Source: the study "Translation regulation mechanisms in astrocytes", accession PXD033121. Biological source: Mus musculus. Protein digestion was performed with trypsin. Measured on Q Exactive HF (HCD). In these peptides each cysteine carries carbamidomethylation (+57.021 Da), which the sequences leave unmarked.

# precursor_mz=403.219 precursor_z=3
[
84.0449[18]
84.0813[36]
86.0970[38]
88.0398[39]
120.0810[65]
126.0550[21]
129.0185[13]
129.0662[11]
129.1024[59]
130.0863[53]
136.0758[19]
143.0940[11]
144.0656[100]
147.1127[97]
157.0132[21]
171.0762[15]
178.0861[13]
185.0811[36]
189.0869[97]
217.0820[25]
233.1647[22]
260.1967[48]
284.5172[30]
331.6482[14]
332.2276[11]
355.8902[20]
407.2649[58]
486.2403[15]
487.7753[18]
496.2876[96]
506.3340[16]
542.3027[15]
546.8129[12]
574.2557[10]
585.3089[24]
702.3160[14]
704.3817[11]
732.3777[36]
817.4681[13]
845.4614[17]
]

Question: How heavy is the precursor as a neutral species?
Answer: Neutral mass: 1206.635 Da; formula: (m/z − 1.00728) × 3.

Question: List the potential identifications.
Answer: DTSRNQVFLK
Estimated confidence: high

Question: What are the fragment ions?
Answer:
imm. Q-NH3	84.0449
imm. K-NH3	84.0813
imm. L/I	86.0970
a1	88.0398
imm. F	120.0810
y1-H2O	129.1024
y1-NH3	130.0863
y1	147.1127
a2	189.0869
b2	217.0820
y2	260.1967
y3	407.2649
int SRNQ	486.2403
y8-NH3++	487.7753
y8++	496.2876
y4	506.3340
y9++	546.8129
b5	574.2557
b6	702.3160

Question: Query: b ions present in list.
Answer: b2, b5 and b6.

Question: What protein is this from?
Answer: Immunoglobulin heavy variable V8-12 (Ighv8-12, A0A0G2JDE1), residues 93 to 102.